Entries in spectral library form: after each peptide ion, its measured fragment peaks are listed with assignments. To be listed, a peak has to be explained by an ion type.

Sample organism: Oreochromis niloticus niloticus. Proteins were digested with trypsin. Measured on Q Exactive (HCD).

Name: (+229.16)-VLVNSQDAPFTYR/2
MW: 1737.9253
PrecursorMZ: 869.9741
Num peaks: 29
101.072 4 imm. Q
112.087 3 imm. R-NH3
120.081 4 imm. F
136.076 8 imm. Y
158.093 4 y1-NH3+
175.119 39 y1+
217.134 4 PF-CO internal
230.171 100 intact tag
245.129 9 PF internal
301.245 34 a1+
321.156 8 y2-NH3+
328.166 2 PFT-H2O internal
329.239 54 b1+
346.176 7 PFT internal
414.328 3 a2+
422.204 2 y3-NH3+
442.324 38 b2+
541.394 15 b3+
655.437 13 b4+
666.328 3 y5-NH3+
683.353 7 y5+
737.371 4 y6-NH3+
742.473 2 b5+
754.390 63 y6+
985.552 29 b7+
1056.588 4 b8+
1198.542 7 y10+
1297.611 8 y11+
1410.708 14 y12+
Assignment confidence: confident